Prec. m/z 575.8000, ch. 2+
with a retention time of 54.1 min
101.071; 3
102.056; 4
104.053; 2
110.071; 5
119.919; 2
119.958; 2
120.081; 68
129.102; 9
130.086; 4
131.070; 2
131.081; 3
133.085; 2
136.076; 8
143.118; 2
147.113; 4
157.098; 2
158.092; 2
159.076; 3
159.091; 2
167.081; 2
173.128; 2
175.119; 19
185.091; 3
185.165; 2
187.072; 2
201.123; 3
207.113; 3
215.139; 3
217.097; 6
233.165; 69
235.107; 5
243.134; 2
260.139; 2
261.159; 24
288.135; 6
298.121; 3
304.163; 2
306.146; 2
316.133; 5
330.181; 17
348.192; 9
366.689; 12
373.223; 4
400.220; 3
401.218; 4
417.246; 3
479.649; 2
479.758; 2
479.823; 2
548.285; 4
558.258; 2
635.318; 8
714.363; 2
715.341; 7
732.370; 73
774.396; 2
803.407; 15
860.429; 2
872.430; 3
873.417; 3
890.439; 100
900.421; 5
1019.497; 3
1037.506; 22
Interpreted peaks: 175.12 = y1, 304.16 = y2, 417.25 = y3, 548.29 = y4, 635.32 = y5, 732.37 = y6, 366.69 = y6^2, 803.41 = y7, 890.44 = y8, 1037.51 = y9, 261.16 = b2, 348.19 = b3, 158.09 = y1-NH3, 400.22 = y3-NH3, 714.36 = y6-H2O, 715.34 = y6-NH3, 872.43 = y8-H2O, 873.42 = y8-NH3, 1019.50 = y9-H2O, 330.18 = b3-H2O, 401.22 = b4-H2O, 233.17 = a2, 131.08 = int(SA-CO), 157.10 = int(PS-CO), 159.08 = int(SA), 167.08 = int(PS-H2O), 185.09 = int(PS), 207.11 = int(FS-CO), 215.14 = int(LE-CO), 217.10 = int(FS-H2O), 235.11 = int(FS), 243.13 = int(LE), 288.14 = int(FSA-H2O), 298.12 = int(PSM-H2O), 306.15 = int(FSA), 316.13 = int(PSM), 558.26 = int(PSMLE), 102.06 = imm E, 104.05 = imm M, 120.08 = imm F
Possible peptides:
1) IFSAPSMLER (prob. 99%)
Elemental formula: C51H83N13O15S | Matched intensity: 88% | Organism: Homo sapiens

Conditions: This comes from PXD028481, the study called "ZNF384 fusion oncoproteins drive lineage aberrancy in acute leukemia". The sample is from Homo sapiens. Proteolysis was carried out with trypsin. Instrument used: Q Exactive. Fragmentation used: HCD.